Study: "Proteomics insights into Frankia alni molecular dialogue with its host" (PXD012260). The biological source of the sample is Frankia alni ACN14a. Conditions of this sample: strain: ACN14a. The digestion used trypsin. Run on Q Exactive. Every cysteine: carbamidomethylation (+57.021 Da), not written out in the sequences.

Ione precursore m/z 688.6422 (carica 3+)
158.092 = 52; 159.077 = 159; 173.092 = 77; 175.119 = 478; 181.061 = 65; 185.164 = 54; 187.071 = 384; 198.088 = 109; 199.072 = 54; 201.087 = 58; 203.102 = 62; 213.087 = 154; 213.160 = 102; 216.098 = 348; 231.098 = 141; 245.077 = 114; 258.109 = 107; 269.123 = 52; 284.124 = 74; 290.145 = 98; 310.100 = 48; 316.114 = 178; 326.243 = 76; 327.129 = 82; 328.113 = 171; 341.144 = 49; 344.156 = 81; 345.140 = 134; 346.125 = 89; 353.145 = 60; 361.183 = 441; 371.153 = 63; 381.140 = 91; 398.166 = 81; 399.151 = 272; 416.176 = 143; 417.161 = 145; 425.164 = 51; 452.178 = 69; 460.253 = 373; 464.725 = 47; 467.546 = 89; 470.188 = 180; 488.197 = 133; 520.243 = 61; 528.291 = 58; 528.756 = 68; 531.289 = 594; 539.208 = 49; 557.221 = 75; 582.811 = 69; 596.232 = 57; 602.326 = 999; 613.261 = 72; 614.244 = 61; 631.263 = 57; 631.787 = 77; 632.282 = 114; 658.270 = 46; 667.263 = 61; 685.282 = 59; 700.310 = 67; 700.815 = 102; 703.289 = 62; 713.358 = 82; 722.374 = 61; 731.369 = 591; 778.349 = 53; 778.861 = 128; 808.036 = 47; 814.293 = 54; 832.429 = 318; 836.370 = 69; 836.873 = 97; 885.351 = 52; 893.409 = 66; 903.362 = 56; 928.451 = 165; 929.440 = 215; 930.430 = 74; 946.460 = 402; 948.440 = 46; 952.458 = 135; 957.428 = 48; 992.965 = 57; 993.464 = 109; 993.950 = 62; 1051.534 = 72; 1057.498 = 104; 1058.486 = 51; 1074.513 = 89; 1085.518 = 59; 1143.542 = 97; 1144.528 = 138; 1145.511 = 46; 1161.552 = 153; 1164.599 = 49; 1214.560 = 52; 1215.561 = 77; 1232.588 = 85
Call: ADETASQEASQNTEAAVADR
Probability: 0.99
Intensity explained: 71%
Cleavages seen: 16 of 19
Protein match: Small ribosomal subunit protein uS17 (rpsQ, Q0RRR2)
Residues: 5-24
Protein's organism: Frankia alni
Neutral mass: 2062.905 Da
Annotation:
158.092,y(1)-NH3
159.077,a(2)
173.092,internal TA
175.119,y(1)
187.071,b(2)
198.088,internal SQ-H2O
201.087,internal EA
203.102,internal ET-CO
213.087,internal ET-H2O
216.098,internal SQ
231.098,internal ET
245.077,internal DE
258.109,internal QE
290.145,y(2)
316.114,b(3)
327.129,internal SQE-H2O
328.113,internal DET-H2O
344.156,y(3)-NH3
345.140,internal SQE
346.125,internal DET
361.183,y(3)
399.151,b(4)-H2O
416.176,internal ASQE
417.161,b(4)
460.253,y(4)
464.725,y(9)-H2O 2+
470.188,b(5)-H2O
488.197,b(5)
528.756,y(10)-H2O 2+
531.289,y(5)
557.221,b(6)-H2O
602.326,y(6)
685.282,b(7)-H2O
703.289,b(7)
713.358,y(7)-H2O
731.369,y(7)
885.351,b(9)-H2O
903.362,b(9)
928.451,y(9)-H2O
929.440,y(9)-NH3
930.430,y(18)-H2O 2+
946.460,y(9)
1057.498,y(10)-NH3
1074.513,y(10)
1143.542,y(11)-H2O
1144.528,y(11)-NH3
1161.552,y(11)
1215.561,y(12)-NH3
1232.588,y(12)